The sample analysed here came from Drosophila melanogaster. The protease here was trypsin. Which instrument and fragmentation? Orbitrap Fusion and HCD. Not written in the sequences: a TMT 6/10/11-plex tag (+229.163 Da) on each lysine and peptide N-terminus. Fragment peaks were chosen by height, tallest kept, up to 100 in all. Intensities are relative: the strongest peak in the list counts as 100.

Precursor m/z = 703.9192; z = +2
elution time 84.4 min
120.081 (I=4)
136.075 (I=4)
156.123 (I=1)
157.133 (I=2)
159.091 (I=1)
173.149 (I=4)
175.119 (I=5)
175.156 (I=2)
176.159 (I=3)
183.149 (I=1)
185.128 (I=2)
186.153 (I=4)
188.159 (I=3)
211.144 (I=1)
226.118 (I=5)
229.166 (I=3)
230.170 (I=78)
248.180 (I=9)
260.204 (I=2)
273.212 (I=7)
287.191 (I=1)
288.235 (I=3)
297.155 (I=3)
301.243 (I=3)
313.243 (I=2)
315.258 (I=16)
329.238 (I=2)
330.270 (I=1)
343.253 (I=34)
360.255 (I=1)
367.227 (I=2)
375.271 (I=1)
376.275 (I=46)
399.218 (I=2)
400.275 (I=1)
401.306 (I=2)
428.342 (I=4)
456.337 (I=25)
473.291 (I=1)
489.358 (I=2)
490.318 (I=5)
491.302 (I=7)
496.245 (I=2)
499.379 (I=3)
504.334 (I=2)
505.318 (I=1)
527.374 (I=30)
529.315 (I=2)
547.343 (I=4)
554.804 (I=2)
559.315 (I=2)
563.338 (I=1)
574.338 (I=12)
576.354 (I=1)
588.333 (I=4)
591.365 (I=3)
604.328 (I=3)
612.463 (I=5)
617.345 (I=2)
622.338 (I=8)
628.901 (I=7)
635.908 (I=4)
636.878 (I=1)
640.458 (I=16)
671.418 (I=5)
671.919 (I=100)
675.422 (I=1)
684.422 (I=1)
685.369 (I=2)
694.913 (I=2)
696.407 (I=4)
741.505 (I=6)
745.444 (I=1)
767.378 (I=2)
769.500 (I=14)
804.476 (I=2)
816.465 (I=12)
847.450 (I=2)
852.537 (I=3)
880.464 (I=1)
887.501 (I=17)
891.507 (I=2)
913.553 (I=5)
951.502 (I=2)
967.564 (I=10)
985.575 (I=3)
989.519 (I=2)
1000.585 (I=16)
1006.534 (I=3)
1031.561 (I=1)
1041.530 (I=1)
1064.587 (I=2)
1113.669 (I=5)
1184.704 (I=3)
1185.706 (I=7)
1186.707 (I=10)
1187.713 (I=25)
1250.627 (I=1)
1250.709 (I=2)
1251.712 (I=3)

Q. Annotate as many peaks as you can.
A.
376.28: y1 +K
491.30: y2 +D
767.38: y4 +EM(+15.99)
880.46: y5 +I
951.50: y6 +A
1064.59: y7 +L
343.25: b1 +L
456.34: b2 +L
527.37: b3 +A
640.46: b4 +I
769.50: b5 +E
1031.56: b7 +M(+15.99)D
473.29: y2-H2O
574.34: y3-CH4SO
816.47: y5-CH4SO
887.50: y6-CH4SO
1000.59: y7-CH4SO
852.54: b6-CH4SO
967.56: b7-CH4SO
315.26: a1
428.34: a2
499.38: a3
612.46: a4
741.51: a5
671.92: p-CH4SO++
694.91: p-H2O++
230.17: tag ion

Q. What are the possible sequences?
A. LLAIEM(+15.99)DK [0.99]